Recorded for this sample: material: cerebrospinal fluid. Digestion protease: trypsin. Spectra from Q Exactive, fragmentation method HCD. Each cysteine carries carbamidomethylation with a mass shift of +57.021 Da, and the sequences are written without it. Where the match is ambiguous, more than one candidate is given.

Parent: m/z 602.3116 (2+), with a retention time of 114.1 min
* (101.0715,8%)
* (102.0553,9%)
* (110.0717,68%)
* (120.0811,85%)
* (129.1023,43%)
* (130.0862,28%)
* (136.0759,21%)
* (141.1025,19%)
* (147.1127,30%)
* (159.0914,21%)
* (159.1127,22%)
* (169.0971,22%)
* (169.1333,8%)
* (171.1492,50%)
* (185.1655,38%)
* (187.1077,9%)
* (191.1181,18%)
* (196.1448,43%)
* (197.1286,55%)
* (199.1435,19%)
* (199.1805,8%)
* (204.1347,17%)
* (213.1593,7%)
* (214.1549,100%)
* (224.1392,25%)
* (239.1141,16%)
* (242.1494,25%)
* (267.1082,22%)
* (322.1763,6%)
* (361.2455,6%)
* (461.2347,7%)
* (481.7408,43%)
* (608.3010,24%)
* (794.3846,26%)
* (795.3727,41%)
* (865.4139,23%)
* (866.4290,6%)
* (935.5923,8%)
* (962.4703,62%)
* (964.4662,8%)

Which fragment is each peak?
147.1127  y1 +K
461.2347  y4 +DQA
608.3010  y5 +F
794.3846  y6 +W
865.4139  y7 +A
962.4703  y8 +P
481.7408  y8(2+)
242.1494  b2 +QL
129.1023  y1-18
130.0862  y1-17
224.1392  b2-18
322.1763  b3-17
101.0715  a1
214.1549  a2
141.1025  internal PA-28
169.0971  internal PA
120.0811  F immonium
159.0914  W immonium

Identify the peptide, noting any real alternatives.
* QLPAWFDQAK (99%)

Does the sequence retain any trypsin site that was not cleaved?
It has none.

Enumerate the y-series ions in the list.
y1, y4, y5, y6, y7 and y8.

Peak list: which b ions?
b2.

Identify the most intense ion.
m/z 214.1549 is assigned as a2, that is, the first 2 residues (QL), charge 1+, minus CO.